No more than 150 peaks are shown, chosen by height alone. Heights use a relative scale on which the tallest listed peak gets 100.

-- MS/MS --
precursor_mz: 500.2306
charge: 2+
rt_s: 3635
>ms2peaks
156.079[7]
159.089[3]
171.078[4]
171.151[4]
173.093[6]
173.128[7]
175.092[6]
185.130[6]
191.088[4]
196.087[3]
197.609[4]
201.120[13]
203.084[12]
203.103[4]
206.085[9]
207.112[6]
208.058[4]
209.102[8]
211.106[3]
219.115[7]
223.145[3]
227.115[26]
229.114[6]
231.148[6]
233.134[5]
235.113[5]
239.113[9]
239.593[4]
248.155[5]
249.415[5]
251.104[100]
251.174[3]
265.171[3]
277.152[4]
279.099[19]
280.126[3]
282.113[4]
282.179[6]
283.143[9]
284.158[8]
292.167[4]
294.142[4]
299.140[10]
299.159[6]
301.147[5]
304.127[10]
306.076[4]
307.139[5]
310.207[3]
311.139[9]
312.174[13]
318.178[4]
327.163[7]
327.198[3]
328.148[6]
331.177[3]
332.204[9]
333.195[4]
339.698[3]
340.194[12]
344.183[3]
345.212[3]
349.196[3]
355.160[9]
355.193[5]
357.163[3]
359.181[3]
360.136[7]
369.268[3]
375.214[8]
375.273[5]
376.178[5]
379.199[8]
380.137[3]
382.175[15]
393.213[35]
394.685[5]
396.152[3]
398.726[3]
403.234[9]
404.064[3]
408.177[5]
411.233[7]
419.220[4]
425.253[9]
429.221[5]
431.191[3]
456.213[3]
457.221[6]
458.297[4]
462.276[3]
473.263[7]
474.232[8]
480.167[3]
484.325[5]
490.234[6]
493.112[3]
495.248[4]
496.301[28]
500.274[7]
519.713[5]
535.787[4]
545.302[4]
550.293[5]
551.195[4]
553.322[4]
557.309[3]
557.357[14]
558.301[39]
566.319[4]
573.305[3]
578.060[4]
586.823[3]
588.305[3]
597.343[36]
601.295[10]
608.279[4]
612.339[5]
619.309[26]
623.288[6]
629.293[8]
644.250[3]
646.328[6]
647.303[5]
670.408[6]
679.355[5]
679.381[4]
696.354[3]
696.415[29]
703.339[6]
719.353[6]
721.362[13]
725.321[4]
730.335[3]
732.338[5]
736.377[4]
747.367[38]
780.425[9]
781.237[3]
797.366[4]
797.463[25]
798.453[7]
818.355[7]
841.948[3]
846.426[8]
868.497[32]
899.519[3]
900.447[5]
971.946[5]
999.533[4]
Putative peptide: DYYFALAH, 0.99
PTMs: none
Theoretical neutral mass: 998.4498 Da
Precursor mass error: -3.1 ppm
Neutral mass: 998.447 Da
Peptide ends: one end was not made by the enzyme
Residues whose order the peaks leave open: D1-Y2
Peak labels: 156.079 -> y1, 209.102 -> y2-H2O, 227.115 -> y2, 251.104 -> a2, 279.099 -> b2, 340.194 -> y3, 382.175 -> int YFA, 403.234 -> int FALA, 411.233 -> y4, 558.301 -> y5, 721.362 -> y6

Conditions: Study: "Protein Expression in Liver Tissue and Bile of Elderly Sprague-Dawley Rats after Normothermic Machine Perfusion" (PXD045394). Organism of origin: Rattus norvegicus. Digestion protease: trypsin. The mass spectrometer was impact II.